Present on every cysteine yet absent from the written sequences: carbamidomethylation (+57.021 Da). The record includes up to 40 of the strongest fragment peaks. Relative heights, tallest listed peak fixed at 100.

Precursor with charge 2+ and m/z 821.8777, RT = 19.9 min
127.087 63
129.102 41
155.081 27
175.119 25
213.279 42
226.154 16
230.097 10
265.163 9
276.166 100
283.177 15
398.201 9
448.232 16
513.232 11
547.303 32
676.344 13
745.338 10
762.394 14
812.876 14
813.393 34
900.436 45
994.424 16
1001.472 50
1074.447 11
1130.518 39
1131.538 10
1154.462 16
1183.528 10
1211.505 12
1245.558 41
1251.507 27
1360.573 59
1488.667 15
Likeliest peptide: GPKDDETSHEVLCR
Probability: 99%
Calculated monoisotopic mass: 1641.7417 Da | Error: -0.5 ppm | Bond coverage: 11 of 13 | Protein match: ADF-H domain-containing protein (DPMN_051335, A0A9D4CIT1) | Location: 44-57
Annotated peaks:
mz,ion
127.087,a(2)
155.081,b(2)
175.119,y(1)
226.154,int PK
265.163,b(3)-18
283.177,b(3)
398.201,b(4)
448.232,y(3)
513.232,b(5)
547.303,y(4)
676.344,y(5)
812.876,precursor-18^2
813.393,y(6)
900.436,y(7)
1001.472,y(8)
1130.518,y(9)
1245.558,y(10)
1360.573,y(11)
1488.667,y(12)

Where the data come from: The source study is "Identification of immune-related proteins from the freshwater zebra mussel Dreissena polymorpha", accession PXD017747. The sample material stems from Dreissena polymorpha. For digestion, trypsin was used. Note that the instrument was Q Exactive HF.